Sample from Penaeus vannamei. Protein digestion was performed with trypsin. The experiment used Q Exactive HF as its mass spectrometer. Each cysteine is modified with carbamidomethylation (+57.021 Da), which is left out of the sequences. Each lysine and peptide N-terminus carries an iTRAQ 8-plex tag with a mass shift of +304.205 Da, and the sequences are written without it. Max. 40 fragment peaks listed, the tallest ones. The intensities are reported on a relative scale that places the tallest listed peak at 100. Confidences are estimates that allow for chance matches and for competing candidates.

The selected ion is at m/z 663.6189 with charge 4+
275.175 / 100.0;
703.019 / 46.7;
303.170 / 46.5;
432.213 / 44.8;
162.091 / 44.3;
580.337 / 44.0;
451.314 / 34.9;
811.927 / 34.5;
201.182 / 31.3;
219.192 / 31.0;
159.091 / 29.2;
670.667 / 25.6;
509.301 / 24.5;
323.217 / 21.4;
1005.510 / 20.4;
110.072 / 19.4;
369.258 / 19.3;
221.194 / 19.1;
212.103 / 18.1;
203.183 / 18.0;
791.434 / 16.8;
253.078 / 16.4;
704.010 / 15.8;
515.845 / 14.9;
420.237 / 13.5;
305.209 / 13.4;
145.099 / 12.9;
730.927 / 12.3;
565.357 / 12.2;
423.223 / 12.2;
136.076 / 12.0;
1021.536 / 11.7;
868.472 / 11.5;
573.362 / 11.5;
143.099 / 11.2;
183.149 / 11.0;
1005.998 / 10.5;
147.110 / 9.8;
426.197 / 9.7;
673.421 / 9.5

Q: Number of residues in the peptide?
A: Residues: 15.

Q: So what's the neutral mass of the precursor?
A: 2650.446 Da, which is the difference m/z − 1.00728 multiplied by 4.

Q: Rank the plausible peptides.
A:
1) GFAPNVDWDTVDFKK (0.99)

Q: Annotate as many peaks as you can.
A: 159.091 -> imm(W), 426.197 -> internal-PNVD, 451.314 -> y1+, 509.301 -> b2+, 515.845 -> y3++, 573.362 -> y4++, 580.337 -> b3+, 673.421 -> y6++, 730.927 -> y7++, 791.434 -> b5+

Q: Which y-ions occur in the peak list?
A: y1, y3, y4, y6 and y7.

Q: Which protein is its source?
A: sulfite oxidase (C7M84_000207, A0A3R7MFE6), residues 415 to 429 (not unique: other genes encoding it, 1).

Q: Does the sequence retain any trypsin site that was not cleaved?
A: Cleavage was missed after K14, for a total of 1.